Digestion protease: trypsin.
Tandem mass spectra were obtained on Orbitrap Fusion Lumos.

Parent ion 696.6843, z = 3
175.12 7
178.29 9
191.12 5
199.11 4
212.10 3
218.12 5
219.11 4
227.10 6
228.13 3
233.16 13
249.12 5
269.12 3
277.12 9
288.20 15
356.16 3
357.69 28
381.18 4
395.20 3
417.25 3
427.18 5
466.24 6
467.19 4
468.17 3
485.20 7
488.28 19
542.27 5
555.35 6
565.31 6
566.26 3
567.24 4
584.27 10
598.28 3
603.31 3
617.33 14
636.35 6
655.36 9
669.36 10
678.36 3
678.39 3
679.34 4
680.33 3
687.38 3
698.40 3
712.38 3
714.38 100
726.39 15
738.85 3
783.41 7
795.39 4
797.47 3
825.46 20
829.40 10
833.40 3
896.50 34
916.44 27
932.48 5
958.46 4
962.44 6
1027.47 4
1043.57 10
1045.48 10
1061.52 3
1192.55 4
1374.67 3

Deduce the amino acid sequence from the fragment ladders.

The neutral mass calculated from the precursor m/z 696.6843 and charge 3+ is 2087.031 Da.

The y ions, taken from the C-terminus, build up from water plus a proton (19.018):
y1 175.12: +156.10 = R
y2 288.20: +113.08 = L/I
y3 417.25: +129.05 = E
y4 488.28: +71.03 = A
y5 617.33: +129.05 = E
y6 714.38: +97.05 = P
y7 829.40: +115.02 = D
y8 916.44: +87.04 = S
y9 1045.48: +129.04 = E
y10 1192.55: +147.07 = F
Delta mass, final y ion to intact peptide (MH+): 895.49 = a gap, not read here

b ions, from the N-terminus, starting at a proton (1.007):
b 542.27: +541.26 = a gap, not read here
b 655.36: +113.09 = L/I
b 726.39: +71.03 = A
b 825.46: +99.07 = V
b 896.50: +71.04 = A
b 1043.57: +147.07 = F
b 1374.67: +331.10 = a gap, not read here

These steps get as far as {541.26}LAVAFESDPEAELR, leaving the gaps open. L stands for leucine or isoleucine, which have the same mass.

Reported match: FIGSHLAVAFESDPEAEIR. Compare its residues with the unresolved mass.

Gap 541.26 -> FIGSH (541.265)
Total: 2087.032 Da calculated, 2087.031 Da from the precursor.

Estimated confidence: firm
What each peak is:
175.12: y1
191.12: internal AF-CO
199.11: internal PE-CO
219.11: internal AF
227.10: internal PE
233.16: a2
249.12: internal FE-CO
277.12: internal FE
288.20: y2
357.69: y6 2+
395.20: internal IGSH
417.25: y3
427.18: internal PEAE
488.28: y4
542.27: b5
617.33: y5
655.36: b6
698.40: a7
714.38: y6
726.39: b7
797.47: a8
825.46: b8
829.40: y7
896.50: b9
916.44: y8
1027.47: y9-H2O
1043.57: b10
1045.48: y9
1192.55: y10
1374.67: b13